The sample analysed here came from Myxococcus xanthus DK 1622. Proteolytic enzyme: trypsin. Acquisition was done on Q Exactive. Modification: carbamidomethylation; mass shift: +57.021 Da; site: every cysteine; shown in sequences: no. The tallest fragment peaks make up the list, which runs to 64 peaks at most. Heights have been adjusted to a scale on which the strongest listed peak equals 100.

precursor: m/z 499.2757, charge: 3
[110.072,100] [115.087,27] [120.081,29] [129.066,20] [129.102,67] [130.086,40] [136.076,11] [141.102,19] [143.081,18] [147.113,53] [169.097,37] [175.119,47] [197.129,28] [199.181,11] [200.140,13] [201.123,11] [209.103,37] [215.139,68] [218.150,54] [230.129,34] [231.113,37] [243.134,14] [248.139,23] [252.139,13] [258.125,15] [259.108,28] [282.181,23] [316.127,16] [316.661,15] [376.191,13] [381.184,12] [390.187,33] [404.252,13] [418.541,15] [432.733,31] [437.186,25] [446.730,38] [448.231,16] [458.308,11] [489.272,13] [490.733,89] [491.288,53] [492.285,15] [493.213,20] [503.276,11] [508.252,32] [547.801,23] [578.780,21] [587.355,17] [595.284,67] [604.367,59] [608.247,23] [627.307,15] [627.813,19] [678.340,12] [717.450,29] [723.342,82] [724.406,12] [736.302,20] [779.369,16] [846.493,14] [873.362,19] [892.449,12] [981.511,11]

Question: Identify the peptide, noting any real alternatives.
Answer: HAKPSEELLSSVAK
P(correct): 0.99

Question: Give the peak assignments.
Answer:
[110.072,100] [imm H] [115.087,27] [?] [120.081,29] [?] [129.066,20] [?] [129.102,67] [y1-H2O] [130.086,40] [y1-NH3] [136.076,11] [?] [141.102,19] [?] [143.081,18] [?] [147.113,53] [y1] [169.097,37] [?] [175.119,47] [?] [197.129,28] [?] [199.181,11] [?] [200.140,13] [y2-H2O] [201.123,11] [y2-NH3] [209.103,37] [b2] [215.139,68] [?] [218.150,54] [y2] [230.129,34] [?] [231.113,37] [?] [243.134,14] [?] [248.139,23] [?] [252.139,13] [b5-H2O++] [258.125,15] [?] [259.108,28] [?] [282.181,23] [?] [316.127,16] [?] [316.661,15] [b6-H2O++] [376.191,13] [?] [381.184,12] [b7-H2O++] [390.187,33] [b7++] [404.252,13] [y4] [418.541,15] [?] [432.733,31] [?] [437.186,25] [?] [446.730,38] [b8++] [448.231,16] [?] [458.308,11] [?] [489.272,13] [?] [490.733,89] [?] [491.288,53] [?] [492.285,15] [?] [493.213,20] [?] [503.276,11] [b9++] [508.252,32] [?] [547.801,23] [?] [578.780,21] [?] [587.355,17] [?] [595.284,67] [?] [604.367,59] [y6] [608.247,23] [?] [627.307,15] [?] [627.813,19] [?] [678.340,12] [?] [717.450,29] [y7] [723.342,82] [?] [724.406,12] [?] [736.302,20] [?] [779.369,16] [b7] [846.493,14] [y8] [873.362,19] [?] [892.449,12] [b8] [981.511,11] [?]